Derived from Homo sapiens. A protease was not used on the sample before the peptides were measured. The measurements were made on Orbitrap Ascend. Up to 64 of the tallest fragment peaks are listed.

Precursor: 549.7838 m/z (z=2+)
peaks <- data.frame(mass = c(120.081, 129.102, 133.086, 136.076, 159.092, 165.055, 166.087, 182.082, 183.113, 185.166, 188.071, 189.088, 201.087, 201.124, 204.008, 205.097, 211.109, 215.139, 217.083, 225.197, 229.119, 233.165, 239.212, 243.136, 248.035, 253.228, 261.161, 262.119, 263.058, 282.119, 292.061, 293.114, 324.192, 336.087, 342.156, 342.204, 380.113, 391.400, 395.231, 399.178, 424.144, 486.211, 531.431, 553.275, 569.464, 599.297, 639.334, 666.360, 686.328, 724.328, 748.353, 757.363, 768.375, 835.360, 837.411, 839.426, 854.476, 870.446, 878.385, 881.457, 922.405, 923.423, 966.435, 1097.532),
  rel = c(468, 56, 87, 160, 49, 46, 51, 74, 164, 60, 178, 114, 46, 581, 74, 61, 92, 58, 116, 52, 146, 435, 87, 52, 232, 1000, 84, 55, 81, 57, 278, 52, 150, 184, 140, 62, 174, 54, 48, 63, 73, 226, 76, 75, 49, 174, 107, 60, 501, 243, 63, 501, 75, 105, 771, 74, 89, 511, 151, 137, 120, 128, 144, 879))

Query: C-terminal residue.
W, that is, tryptophan.

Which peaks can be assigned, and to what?
y1+ 205.097; y2+ 342.156; y3+ 399.178; y4+ 486.211; y5+ 599.297; y6+ 686.328; y7+ 757.363; y8+ 870.446; b2+ 229.119; b3+ 342.204; b2-H2O+ 211.109; b3-H2O+ 324.192; b4-H2O+ 395.231; a2+ 201.124; SGH internal 282.119; Imm-W 159.092

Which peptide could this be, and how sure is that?
EVLASLSGHW
Match confidence: firm, 99%
Could also be: none found

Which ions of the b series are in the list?
b2 and b3.

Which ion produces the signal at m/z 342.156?
What appears at m/z 342.156 is y2+, namely the last 2 residues (HW), charge 1+.

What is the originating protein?
Oxysterol-binding protein-related protein 5 (OSBPL5, Q9H0X9), residues 594 to 603.

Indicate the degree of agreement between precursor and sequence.
The error is +2.3 ppm relative to the theoretical m/z of 549.7826.